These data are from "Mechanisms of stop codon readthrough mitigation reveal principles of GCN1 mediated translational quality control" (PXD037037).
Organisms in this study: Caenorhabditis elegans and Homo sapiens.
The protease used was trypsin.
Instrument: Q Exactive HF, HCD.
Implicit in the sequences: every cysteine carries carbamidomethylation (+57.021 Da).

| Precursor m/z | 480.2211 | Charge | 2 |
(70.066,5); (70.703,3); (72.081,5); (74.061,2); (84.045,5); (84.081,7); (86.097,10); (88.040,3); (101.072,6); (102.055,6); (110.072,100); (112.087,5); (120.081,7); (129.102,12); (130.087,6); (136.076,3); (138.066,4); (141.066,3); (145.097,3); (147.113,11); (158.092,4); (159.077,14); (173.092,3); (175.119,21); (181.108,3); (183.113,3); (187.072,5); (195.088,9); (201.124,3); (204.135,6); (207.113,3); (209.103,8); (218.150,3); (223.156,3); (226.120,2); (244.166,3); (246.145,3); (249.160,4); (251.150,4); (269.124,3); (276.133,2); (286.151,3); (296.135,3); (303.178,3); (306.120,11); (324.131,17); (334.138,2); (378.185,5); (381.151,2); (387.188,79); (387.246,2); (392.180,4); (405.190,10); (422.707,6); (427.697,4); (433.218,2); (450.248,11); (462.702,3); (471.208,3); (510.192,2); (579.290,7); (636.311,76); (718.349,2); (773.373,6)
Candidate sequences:
- DAHGEFQR (prob. 99%)
Error: +2.0 ppm; Protein's organism: Caenorhabditis elegans; Precursor neutral mass: 958.428 Da; Stretches of unproven order: none
Peaks accounted for: 84.05 imm(E-H2O) | 88.04 a1 | 101.07 imm(Q) | 102.06 imm(E) | 110.07 imm(H) | 112.09 imm(R-NH3) | 120.08 imm(F) | 158.09 y1-NH3 | 159.08 a2 | 175.12 y1 | 181.11 int. AH-CO | 187.07 b2 | 195.09 int. HG | 209.10 int. AH | 276.13 int. FQ | 286.15 y2-NH3 | 296.14 a3 | 303.18 y2 | 306.12 b3-H2O | 324.13 b3 | 334.14 int. GEF | 378.19 y6-H2O++ | 381.15 b4 | 387.19 y6++ | 422.71 y7++ | 433.22 y3-NH3 | 450.25 y3 | 510.19 b5 | 579.29 y4 | 636.31 y5 | 773.37 y6